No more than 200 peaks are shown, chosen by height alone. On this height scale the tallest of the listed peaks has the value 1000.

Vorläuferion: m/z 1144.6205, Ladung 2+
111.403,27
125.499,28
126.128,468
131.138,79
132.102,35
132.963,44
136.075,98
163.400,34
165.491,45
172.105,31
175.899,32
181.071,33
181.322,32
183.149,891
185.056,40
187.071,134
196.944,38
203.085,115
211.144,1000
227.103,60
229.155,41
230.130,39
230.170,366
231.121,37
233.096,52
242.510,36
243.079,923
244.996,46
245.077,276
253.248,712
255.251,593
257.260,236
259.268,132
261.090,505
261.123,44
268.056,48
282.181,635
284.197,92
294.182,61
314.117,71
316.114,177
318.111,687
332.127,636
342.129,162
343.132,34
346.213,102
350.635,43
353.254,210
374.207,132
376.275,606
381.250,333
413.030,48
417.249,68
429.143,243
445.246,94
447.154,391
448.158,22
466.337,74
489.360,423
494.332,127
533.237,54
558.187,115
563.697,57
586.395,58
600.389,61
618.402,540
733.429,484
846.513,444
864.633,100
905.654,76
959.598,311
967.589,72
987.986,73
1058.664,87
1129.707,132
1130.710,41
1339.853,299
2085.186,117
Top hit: (+42.01)-SMADEPLYPIAVLIDELK(+229.16)
Probability correct: 99%
Precursor mass error: +1.8 ppm
Matched intensity: 76%
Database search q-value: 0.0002
Protein match: Phosphatase PP2A regulatory subunit A/Splicing factor 3B subunit 1-like HEAT repeat domain-containing protein (KIW84_066139, A0A9D4WGY5)
Residues: 2-19
Taxon: Pisum sativum
Precursor neutral mass: 2287.226 Da
Order not shown by the fragments: S1-M2, E5-I10
Fragment annotation: 126.128 -> reporter | 131.138 -> reporter | 136.075 -> immonium Y | 183.149 -> int PL-CO | 187.071 -> int AD | 203.085 -> int MA | 211.144 -> int PL | 227.103 -> int EP | 230.170 -> tag ion | 233.096 -> a2 | 243.079 -> b2-H2O | 245.077 -> int DE | 261.090 -> b2 | 261.123 -> int YP | 282.181 -> int PIA | 284.197 -> int IAV | 314.117 -> b3-H2O | 316.114 -> int ADE | 318.111 -> int MAD | 332.127 -> b3 | 342.129 -> int DEP | 343.132 -> int DEP M+1 | 374.207 -> int PLY | 376.275 -> y1 | 381.250 -> int PIAV | 429.143 -> b4-H2O | 445.246 -> int YPIA | 447.154 -> b4 | 448.158 -> b4 M+1 | 489.360 -> y2 | 494.332 -> int PIAVL | 558.187 -> b5-H2O | 600.389 -> y3-H2O | 618.402 -> y3 | 733.429 -> y4 | 846.513 -> y5 | 959.598 -> y6 | 1058.664 -> y7 | 1129.707 -> y8 | 1130.710 -> y8 M+1

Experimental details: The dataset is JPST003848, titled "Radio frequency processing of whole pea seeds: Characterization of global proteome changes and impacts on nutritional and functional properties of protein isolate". This one is from Lathyrus oleraceus subsp. oleraceus. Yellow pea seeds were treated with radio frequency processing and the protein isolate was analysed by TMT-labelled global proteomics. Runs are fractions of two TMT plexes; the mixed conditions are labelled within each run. The peptides result from digestion with trypsin. MS used: Q Exactive.